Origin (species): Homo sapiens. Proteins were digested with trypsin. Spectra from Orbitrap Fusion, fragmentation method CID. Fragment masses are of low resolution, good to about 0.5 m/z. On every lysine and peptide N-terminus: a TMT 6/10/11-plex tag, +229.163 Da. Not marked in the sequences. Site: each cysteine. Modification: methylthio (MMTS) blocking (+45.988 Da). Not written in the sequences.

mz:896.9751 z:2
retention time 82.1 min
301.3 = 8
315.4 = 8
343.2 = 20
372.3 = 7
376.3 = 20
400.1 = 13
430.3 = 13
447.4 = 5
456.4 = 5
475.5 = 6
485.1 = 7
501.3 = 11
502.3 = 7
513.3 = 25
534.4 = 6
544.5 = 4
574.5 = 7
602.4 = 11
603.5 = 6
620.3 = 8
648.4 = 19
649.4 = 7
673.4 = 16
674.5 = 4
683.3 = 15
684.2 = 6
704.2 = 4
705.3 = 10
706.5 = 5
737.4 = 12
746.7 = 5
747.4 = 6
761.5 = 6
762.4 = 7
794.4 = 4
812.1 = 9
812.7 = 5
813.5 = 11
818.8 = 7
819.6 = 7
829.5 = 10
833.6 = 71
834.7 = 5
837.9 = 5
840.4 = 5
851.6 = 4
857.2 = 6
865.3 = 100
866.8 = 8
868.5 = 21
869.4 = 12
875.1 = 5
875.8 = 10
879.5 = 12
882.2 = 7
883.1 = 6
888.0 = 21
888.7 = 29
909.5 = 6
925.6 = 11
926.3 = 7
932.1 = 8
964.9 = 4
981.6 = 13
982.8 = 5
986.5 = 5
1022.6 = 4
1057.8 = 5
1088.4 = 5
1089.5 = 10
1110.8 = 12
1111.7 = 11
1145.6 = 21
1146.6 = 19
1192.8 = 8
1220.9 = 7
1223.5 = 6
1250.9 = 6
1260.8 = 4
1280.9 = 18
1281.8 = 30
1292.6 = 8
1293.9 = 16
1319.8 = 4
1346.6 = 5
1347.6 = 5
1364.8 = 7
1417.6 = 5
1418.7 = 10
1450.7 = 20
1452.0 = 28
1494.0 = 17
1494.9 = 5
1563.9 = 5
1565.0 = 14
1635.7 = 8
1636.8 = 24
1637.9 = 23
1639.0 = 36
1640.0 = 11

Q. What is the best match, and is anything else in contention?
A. ISAFGYLECSAK - 0.99

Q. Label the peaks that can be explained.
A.
315.4 → a1
343.2 → b1
376.3 → y1
430.3 → b2
447.4 → y2
501.3 → b3
534.4 → y3
620.3 → a4
648.4 → b4
649.4 → b4 M+1
673.4 → y10-H2O++
683.3 → y4
684.2 → y4 M+1
705.3 → b5
706.5 → b5 M+1
794.4 → y5-H2O
868.5 → b6
869.4 → b6 M+1
888.0 → p-H2O++
925.6 → y6
981.6 → b7
982.8 → b7 M+1
1145.6 → y8
1292.6 → y9
1417.6 → b11
1450.7 → y11

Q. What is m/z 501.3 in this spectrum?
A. m/z: 501.3 | Ion: b3 | Description: the first 3 residues (ISA), charge 1+

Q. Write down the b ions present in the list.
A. b1, b2, b3, b4, b5, b6, b7 and b11.

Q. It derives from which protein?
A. Rho-related GTP-binding protein RhoC (RHOC, P08134), residues 151 to 162.